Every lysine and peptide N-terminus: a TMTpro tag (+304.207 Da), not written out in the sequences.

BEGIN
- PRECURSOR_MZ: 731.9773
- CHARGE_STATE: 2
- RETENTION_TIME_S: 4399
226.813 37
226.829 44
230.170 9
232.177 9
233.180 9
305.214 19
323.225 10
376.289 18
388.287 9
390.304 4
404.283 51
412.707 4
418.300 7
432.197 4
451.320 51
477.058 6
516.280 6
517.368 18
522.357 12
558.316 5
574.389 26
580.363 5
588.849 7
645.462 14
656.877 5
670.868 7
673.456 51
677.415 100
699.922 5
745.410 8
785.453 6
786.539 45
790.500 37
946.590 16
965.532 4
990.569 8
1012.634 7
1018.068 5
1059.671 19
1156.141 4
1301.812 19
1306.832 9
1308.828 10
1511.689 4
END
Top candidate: VIGVLPEK (confidence 99%)
Mods: only the fixed ones; Intensity explained: 63%; Protein: Macrolide export ATP-binding/permease protein MacB (macB, Q6MPX9); Location: 430-437; Protein's organism: Bdellovibrio bacteriovorus; Measured neutral mass: 1461.940 Da
Marked peaks:
| m/z | ion |
|---|---|
| 305.214 | whole tag |
| 376.289 | a1 |
| 404.283 | b1 |
| 451.320 | y1 |
| 517.368 | b2 |
| 574.389 | b3 |
| 580.363 | y2 |
| 645.462 | a4 |
| 673.456 | b4 |
| 677.415 | y3 |
| 786.539 | b5 |
| 790.500 | y4 |
| 946.590 | y6 |
| 1012.634 | b7 |
| 1059.671 | y7 |

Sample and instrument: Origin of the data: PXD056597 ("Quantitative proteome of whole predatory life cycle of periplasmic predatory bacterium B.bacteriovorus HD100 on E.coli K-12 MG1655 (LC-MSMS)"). Material from Bdellovibrio bacteriovorus HD100 was analysed. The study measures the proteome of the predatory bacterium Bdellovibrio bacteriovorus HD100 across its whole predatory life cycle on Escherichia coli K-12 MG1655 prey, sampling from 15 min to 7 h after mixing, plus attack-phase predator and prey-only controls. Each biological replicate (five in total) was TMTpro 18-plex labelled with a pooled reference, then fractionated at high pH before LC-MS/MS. The sample: strain: HD100 and K-12 MG1655; material: cell pellet; genotype: wild type; medium: Ca/HEPES buffer. Cleavage enzyme: trypsin. MS/MS acquired on Orbitrap Fusion Lumos.